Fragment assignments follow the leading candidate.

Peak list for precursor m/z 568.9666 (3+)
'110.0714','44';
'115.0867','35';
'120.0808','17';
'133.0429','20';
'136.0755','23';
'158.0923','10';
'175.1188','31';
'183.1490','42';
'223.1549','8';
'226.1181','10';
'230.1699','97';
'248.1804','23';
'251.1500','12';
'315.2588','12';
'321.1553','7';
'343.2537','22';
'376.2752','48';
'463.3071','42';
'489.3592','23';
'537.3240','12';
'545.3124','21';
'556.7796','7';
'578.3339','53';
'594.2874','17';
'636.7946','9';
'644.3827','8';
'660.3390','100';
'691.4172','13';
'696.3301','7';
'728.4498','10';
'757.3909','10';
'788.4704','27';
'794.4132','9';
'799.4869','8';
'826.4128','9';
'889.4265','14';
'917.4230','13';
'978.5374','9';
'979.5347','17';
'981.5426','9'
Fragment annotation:
376.2752,y1
463.3071,y2
578.3339,y3
691.4172,y4
788.4704,y5
343.2537,b1
545.3124,b3
660.3390,b4
757.3909,b5
917.4230,b6
223.1549,y2-H2O++
315.2588,a1
889.4265,a6
133.0429,imm. C(cam)
230.1699,whole tag
Top candidate: (tmt)-LSDDPC(cam)PIDSK(tmt) [99%]
Elemental formula: C67[13C]8H123N15[15N]2O25S
Cleavages seen: 9 of 10
Source protein: Mediator of RNA polymerase II transcription subunit 14 (Med14, A2ABV5)
Organism: Mus musculus
Precursor neutral mass: 1703.878 Da

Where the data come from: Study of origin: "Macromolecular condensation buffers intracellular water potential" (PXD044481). In terms of species, the sample is from Mus musculus. Sample details: material: primary lung fibroblasts; tmt channels: control, hypoosmotic, hyperosmotic, low temperature, high temperature (duplicates) mixed in one run. Proteins were proteolysed with trypsin. Instrument = Q Exactive; fragmentation = HCD.